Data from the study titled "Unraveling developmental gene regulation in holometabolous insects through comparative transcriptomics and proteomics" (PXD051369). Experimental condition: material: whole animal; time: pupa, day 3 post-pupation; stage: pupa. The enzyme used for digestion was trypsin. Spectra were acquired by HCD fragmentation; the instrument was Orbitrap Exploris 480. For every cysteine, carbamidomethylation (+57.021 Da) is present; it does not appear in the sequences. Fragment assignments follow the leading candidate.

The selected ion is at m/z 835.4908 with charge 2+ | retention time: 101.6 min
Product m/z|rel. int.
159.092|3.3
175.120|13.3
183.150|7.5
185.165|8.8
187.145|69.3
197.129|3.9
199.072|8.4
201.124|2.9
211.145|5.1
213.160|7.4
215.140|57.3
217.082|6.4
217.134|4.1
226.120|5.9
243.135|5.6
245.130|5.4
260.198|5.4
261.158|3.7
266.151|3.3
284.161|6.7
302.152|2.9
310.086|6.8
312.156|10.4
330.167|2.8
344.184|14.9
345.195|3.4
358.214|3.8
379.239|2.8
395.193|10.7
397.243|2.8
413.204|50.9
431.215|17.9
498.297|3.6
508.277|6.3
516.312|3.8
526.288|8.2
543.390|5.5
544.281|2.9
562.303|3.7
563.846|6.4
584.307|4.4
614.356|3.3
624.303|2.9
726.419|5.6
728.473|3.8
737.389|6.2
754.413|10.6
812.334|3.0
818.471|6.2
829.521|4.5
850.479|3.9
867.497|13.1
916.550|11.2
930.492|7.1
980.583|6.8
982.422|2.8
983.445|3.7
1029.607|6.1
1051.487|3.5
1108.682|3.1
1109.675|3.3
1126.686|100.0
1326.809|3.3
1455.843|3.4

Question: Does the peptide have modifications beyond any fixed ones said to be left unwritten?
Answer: None to report.

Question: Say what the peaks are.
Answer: 260.198 is y2; 543.390 is y5; 728.473 is y7; 829.521 is y8; 916.550 is y9; 1126.686 is y11; 563.846 is y11^2+; 1326.809 is y13; 1455.843 is y14; 215.140 is b2; 344.184 is b3; 431.215 is b4; 1108.682 is y11-H2O; 197.129 is b2-H2O; 413.204 is b4-H2O; 526.288 is b5-H2O; 187.145 is a2; 183.150 is internal-IP-CO; 199.072 is internal-ES-H2O; 201.124 is internal-SI; 211.145 is internal-IP; 217.082 is internal-ES; 243.135 is internal-IE; 312.156 is internal-IES-H2O; 330.167 is internal-IES; 584.307 is internal-PLSTNA

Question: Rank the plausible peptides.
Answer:
* TIESIPLSTNAGLIIK [99%]

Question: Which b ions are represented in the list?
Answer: b2, b3 and b4.

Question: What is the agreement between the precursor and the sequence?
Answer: Referenced to the computed m/z of 835.4904, the error is +0.5 ppm.

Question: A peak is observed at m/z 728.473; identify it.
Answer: Peak at m/z 728.473, assigned y7: the last 7 residues (NAGLIIK), charge 1+.